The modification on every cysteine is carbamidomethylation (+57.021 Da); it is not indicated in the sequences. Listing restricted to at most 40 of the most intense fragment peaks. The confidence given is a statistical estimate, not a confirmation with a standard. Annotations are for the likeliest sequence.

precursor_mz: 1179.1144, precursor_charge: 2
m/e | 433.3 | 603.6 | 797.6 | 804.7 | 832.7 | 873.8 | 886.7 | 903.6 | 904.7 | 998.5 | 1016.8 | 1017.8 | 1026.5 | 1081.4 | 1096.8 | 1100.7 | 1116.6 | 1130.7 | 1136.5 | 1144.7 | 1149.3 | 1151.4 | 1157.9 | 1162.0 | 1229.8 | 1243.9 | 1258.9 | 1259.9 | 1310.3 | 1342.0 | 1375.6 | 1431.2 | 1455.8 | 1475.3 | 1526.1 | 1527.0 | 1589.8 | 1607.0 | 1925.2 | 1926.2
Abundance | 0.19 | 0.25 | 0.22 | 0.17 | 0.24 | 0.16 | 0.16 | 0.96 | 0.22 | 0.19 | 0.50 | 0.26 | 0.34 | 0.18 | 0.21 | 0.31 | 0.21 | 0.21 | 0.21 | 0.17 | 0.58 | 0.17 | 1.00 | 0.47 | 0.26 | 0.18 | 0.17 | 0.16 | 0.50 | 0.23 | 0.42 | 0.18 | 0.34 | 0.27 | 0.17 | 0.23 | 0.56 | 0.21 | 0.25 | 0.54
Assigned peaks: 433.3 y(4); 603.6 y(6); 832.7 y(8); 903.6 y(9); 1016.8 y(10); 1258.9 y(12); 1342.0 b(12); 1526.1 b(14); 1925.2 b(18); 886.7 y(9)-17; 904.7 y(9) iso1; 1017.8 y(10) iso1; 1259.9 y(12) iso1
Ranked matches:
1) [+43.0058]-DGVILNDESLELLAQTAVSQAK [30%]

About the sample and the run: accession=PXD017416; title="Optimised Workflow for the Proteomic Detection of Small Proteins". The sample was obtained from Bacillus subtilis subsp. subtilis str. 168. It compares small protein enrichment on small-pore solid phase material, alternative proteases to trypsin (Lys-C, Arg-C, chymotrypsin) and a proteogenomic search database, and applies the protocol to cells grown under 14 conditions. Recorded for this sample: strain: 168 trp+; material: cells; extract: Lys-C digest; method: LTQ Orbitrap Elite, CID. Protease: trypsin. Tandem mass spectra were obtained by CID. Low-resolution MS/MS; allow 0.5 m/z on fragment masses.